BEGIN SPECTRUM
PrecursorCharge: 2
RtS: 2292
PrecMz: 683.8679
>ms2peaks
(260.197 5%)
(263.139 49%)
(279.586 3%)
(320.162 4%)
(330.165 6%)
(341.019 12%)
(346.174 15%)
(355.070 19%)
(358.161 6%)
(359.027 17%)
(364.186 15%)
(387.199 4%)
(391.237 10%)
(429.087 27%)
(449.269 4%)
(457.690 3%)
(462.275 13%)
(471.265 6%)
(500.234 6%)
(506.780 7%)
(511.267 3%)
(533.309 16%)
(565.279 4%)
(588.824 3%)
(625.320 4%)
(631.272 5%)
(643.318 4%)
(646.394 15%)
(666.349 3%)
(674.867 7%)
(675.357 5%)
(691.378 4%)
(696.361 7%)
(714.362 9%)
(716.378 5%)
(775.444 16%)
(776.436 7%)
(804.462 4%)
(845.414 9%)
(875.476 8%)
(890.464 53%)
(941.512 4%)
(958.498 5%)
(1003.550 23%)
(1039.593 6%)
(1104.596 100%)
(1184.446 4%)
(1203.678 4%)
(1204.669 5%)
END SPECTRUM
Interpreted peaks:
260.197: y2
263.139: b2
330.165: TLD internal
346.174: b3-H2O
358.161: LDE internal
364.186: b3
391.237: y3
462.275: y4
533.309: y5
646.394: y6
674.867: parent-H2O^2
675.357: parent-NH3^2
775.444: y7
890.464: y8
1003.550: y9
1104.596: y10
Proposed peptide: YVTLDEIAAMIK (high, 99%)
PTMs: none
Calculated mass: 1365.7214 Da
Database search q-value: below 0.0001

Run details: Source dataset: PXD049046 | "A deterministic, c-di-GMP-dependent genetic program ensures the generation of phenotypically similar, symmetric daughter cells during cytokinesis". In terms of species, the sample is from Myxococcus xanthus. Recorded for this sample: material: cells; treatment: biotin 100 µM and cephalexin 35 µg/ml; time: 4 h; medium: 1% CTT liquid medium; extract: streptavidin enrichment of biotinylated proteins, on-bead tryptic digest. Proteins were digested with trypsin. Run on Orbitrap Exploris 480, fragmented with HCD.